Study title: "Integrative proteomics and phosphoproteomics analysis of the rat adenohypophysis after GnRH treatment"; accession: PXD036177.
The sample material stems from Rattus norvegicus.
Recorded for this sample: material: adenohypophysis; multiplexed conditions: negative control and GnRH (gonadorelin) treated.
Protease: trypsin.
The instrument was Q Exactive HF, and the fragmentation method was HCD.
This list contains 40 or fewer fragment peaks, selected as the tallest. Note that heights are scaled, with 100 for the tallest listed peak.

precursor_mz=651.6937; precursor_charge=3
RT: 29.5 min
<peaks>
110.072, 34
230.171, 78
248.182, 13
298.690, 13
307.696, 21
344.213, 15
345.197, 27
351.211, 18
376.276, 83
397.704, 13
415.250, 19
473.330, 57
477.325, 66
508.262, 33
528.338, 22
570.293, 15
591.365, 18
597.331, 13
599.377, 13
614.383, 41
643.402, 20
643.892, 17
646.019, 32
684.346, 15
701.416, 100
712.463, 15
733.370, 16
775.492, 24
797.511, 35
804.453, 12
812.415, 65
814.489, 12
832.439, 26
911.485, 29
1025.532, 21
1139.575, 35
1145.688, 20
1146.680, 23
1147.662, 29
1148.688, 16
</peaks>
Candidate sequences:
* [+229.1629]-FYGSQVNNISHTK[+229.1629] - high
Modifications: a TMT 6/10/11-plex tag on the N-terminus and a TMT 6/10/11-plex tag on K13 | Formula: C82[13C]8H139N21[15N]2O25 | Calculated monoisotopic mass: 1952.0522 Da | Bonds covered: 9 of 12 | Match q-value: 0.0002 | Neutral mass: 1952.059 Da | Order not fixed by the main ion series: F1-G3, S4-Q5
Fragment annotation: 110.072 [Imm-H], 230.171 [whole tag], 298.690 [y3-H2O²⁺], 307.696 [y3²⁺], 351.211 [y4²⁺], 376.276 [y1], 477.325 [y2], 597.331 [b3], 614.383 [y3], 646.019 [prec-NH3³⁺], 701.416 [y4], 812.415 [b5], 911.485 [b6], 1025.532 [b7], 1139.575 [b8]
Probably co-isolated: [+229.1629]-NAIAITNK[+229.1629], 2+, precursor 651.91. Ions: 415.250 [b2], 528.338 [b3], 591.365 [y3], 599.377 [b4], 775.492 [y5]